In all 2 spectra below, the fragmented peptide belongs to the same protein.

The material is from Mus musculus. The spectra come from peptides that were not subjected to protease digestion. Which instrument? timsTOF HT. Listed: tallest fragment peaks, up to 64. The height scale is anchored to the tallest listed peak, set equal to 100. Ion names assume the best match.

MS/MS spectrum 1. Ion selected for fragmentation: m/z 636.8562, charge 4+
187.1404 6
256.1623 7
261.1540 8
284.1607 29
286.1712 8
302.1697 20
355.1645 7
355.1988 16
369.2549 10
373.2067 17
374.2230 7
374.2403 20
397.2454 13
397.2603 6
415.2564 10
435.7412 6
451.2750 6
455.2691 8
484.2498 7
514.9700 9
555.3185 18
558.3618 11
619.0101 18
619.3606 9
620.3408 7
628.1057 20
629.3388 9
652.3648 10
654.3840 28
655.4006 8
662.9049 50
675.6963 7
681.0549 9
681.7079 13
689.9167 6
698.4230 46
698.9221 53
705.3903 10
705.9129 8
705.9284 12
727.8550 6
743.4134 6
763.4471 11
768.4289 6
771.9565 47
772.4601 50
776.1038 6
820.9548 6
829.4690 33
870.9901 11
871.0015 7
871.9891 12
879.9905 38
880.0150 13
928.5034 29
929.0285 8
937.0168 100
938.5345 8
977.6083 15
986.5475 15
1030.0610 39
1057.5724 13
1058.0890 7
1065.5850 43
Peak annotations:
ion	m/z
y2 +KN	261.1540
y3 +L	374.2403
y5 +LA	558.3618
y8 +YKK	977.6083
y11++ +FSL	662.9049
y12++ +A	698.4230
y13++ +F	771.9565
y13+++	514.9700
y14++ +D	829.4690
y15++ +T	879.9905
y16++ +N	937.0168
y17++ +V	986.5475
y18++ +S	1030.0610
y19++ +A	1065.5850
b3 +SLT	302.1697
b4 +L	415.2564
y12-NH3++	689.9167
y13-NH3++	763.4471
y14-NH3++	820.9548
y15-H2O++	870.9901
y16-NH3++	928.5034
b3-H2O	284.1607
b4-H2O	397.2454
b6-H2O	555.3185
b7-H2O	654.3840
b8-H2O	768.4289
internal TLAS	373.2067
y12++ M+1	698.9221
y13++ M+1	772.4601
Proposed peptide: SLTLASVNTDFAFSLYKKLALKN
Est. probability: 0.99

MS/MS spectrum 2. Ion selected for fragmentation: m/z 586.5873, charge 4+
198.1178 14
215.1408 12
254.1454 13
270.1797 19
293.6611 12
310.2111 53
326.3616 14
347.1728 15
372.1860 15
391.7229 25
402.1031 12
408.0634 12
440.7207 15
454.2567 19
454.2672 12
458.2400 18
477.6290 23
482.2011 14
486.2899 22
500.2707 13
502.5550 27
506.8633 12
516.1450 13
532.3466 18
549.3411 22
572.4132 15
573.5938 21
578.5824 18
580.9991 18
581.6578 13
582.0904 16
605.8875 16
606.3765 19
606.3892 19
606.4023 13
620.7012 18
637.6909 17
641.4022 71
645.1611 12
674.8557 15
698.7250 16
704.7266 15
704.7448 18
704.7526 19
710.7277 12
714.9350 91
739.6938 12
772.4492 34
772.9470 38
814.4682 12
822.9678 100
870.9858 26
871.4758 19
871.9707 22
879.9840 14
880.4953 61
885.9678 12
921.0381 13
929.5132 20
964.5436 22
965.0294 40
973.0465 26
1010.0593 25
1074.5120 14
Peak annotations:
ion	m/z
y5	572.4132
y9++	532.3466
y10++ +F	605.8875
y11++ +A	641.4022
y12++ +F	714.9350
y13++ +D	772.4492
y14++ +T	822.9678
y15++ +N	879.9840
y16++ +V	929.5132
y17++ +S	973.0465
b2 +LT	215.1408
b5 +LAS	486.2899
y14-NH3++	814.4682
y15-H2O++	870.9858
y15-NH3++	871.4758
y17-NH3++	964.5436
b3-H2O	310.2111
parent-H2O++++	582.0904
internal ASVN	372.1860
y10++ M+1	606.3892
y13++ M+1	772.9470
y15-NH3++ M+1	871.9707
Proposed peptide: LTLASVNTDFAFSLYKKLALK
Est. probability: 0.99

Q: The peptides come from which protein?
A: Serine protease inhibitor A3K (Serpina3k, P07759).

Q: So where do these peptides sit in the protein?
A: SLTLASVNTDFAFSLYKKLALKN (45-67), LTLASVNTDFAFSLYKKLALK (46-66).

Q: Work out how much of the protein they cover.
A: 6% coverage, from 23 of 418 residues.